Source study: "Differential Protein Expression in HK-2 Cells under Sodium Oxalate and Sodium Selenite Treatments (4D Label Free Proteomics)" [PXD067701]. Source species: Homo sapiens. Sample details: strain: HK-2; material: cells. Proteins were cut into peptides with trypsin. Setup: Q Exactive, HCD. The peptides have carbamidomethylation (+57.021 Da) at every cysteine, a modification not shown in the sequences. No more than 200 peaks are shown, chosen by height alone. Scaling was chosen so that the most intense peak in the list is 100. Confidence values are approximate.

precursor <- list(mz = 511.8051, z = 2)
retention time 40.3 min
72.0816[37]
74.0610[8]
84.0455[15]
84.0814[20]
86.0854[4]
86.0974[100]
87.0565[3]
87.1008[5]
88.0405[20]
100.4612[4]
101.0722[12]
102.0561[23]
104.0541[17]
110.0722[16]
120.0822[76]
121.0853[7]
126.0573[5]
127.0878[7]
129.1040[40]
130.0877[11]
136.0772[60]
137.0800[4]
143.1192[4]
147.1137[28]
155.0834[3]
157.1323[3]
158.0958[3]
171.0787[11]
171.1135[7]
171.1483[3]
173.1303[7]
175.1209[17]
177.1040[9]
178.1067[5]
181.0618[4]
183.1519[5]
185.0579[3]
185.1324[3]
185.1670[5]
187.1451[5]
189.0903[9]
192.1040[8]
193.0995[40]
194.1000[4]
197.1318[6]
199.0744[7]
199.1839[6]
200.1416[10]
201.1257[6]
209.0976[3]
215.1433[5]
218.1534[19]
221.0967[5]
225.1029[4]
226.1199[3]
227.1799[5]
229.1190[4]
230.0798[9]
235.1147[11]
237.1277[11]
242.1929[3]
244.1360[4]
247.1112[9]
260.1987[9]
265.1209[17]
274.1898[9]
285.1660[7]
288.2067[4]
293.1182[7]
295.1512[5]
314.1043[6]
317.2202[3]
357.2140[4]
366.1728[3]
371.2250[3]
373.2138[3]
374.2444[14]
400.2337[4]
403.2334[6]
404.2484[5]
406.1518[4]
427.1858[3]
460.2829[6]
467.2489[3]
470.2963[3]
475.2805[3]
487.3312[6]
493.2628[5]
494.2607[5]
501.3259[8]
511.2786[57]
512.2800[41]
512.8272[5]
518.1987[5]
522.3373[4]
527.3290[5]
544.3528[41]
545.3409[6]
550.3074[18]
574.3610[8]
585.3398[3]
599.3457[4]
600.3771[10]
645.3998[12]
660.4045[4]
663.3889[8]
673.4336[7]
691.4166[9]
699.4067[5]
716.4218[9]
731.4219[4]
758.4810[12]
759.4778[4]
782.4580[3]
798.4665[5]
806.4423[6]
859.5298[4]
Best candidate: YSVVVASGLK
Assignment confidence: 0.60
Alternative assignments: -
Neutral mass: 1021.596 Da
Peak assignments:
y1	147.1137
y2	260.1987
y3	317.2202
y4	404.2484
y6	574.3610
y7	673.4336
y9	859.5298
y1-H2O	129.1040
y1-NH3	130.0877
internal-VVAS	357.2140
imm. V	72.0816
imm. K-NH3	84.0814
imm. L/I	86.0974
imm. Y	136.0772
imm. L/I isotope	87.1008
imm. Y isotope	137.0800